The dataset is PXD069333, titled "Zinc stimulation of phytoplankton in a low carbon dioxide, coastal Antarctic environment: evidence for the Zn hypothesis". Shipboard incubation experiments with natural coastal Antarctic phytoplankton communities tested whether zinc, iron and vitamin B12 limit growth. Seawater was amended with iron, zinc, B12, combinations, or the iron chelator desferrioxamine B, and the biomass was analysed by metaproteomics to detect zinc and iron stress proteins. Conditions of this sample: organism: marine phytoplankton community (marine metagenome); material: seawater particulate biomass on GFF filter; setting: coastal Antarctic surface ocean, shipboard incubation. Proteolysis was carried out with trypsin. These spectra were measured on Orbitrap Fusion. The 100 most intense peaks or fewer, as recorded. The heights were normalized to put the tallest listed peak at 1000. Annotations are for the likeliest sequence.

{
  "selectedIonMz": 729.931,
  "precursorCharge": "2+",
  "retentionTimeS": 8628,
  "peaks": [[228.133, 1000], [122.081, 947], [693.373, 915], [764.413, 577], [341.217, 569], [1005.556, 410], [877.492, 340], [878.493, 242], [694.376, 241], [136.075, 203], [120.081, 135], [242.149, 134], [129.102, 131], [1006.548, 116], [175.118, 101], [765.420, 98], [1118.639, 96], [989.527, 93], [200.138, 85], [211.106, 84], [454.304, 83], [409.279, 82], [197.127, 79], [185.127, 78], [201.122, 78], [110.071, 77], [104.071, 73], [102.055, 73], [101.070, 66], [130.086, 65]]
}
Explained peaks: imm. Q 101.070 | imm. H 110.071 | y1 175.118 | int. LA 185.127 | a2 200.138 | b2-NH3 211.106 | b2 228.133 | int. LQ 242.149 | b3 341.217 | b4 454.304 | y7 693.373 | y7 iso1 694.376 | y8 764.413 | y8 iso1 765.420 | y9 877.492 | y9 iso1 878.493 | y10 1005.556 | y11 1118.639
Match: LNLLQLAPGGHLGR
P(correct): 99%
Could also be: none found
Mods: none
Formula: C65H111N21O17
Theoretical neutral mass: 1457.8467 Da
Share of listed intensity explained: 71%
Bond coverage: 7 of 13
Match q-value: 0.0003
Precursor neutral mass: 1457.847 Da
Order not shown by the fragments: L1-N2, P8-G13